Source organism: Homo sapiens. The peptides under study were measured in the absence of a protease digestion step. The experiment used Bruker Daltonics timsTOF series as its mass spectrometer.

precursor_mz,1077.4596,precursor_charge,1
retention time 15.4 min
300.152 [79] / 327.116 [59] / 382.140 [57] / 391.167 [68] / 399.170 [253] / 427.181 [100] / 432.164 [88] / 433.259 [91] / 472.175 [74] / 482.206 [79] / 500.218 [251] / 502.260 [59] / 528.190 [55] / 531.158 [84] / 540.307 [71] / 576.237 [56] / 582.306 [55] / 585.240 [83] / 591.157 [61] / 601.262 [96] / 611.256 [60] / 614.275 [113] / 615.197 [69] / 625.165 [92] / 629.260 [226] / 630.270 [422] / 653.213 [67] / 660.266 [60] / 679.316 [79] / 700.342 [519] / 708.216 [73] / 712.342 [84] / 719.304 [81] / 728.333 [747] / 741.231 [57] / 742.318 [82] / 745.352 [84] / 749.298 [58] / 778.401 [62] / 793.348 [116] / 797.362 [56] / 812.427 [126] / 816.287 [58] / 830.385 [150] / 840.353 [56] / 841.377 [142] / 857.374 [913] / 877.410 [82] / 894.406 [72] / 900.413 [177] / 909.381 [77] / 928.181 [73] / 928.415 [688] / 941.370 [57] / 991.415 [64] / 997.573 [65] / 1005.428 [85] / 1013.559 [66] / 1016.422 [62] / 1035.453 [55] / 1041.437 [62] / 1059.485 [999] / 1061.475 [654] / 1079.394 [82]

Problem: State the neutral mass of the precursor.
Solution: Take the m/z, subtract 1.00728, multiply what remains by 1, and you get 1076.452 Da.

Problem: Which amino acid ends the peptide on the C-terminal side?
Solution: Methionine, symbol M.

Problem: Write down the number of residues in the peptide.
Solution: 9 residues long.

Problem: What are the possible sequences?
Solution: FHNTEVEAM
Reliability: 99%

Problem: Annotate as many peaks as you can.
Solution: p-H2O = 1059.485, b7 = 857.374, b6 = 728.333, b8 = 928.415, a6 = 700.342, b3 = 399.170, b4 = 500.218, b5 = 629.260, a8 = 900.413, y7 = 793.348, a5 = 601.262, internal VEA = 300.152, y6 = 679.316, b4-H2O = 482.206, b5-H2O = 611.256, b7-NH3 = 840.353

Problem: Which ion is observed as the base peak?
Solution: Ion p-H2O is the peak at m/z 1059.485: the whole peptide after loss of water.

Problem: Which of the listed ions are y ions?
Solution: y6 and y7.

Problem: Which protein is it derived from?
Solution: RNA polymerase-associated protein CTR9 homolog (CTR9, Q6PD62), residues 296 to 304.